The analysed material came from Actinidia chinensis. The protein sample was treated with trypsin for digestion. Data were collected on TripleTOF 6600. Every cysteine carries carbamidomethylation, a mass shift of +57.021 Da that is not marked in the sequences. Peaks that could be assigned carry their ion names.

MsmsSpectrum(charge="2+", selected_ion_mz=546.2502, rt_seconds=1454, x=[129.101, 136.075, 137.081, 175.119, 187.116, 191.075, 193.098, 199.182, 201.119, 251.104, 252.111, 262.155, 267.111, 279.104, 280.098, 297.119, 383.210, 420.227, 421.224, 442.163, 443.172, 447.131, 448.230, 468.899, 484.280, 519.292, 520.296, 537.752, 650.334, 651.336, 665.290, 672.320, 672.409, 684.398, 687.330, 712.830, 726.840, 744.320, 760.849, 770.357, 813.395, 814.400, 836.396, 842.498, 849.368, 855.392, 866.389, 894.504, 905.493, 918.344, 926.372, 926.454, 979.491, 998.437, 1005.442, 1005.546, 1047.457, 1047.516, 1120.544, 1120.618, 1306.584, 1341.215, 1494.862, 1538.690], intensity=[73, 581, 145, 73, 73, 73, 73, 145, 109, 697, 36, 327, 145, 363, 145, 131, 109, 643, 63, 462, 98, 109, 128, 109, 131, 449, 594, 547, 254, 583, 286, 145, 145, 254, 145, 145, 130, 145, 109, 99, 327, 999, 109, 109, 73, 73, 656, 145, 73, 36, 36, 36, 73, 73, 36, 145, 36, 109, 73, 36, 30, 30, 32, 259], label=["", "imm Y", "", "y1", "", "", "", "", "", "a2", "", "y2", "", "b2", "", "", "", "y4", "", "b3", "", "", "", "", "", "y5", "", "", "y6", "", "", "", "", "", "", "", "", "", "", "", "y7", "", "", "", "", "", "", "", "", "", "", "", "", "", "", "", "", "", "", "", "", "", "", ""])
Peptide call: DYYMVASSR
Estimated confidence: strong
PTMs: none
Error: +9.6 ppm
Backbone bonds with an ion: 6 of 8
Precursor neutral mass: 1090.486 Da
Residues whose order the peaks leave open: D1-Y2, A6-S7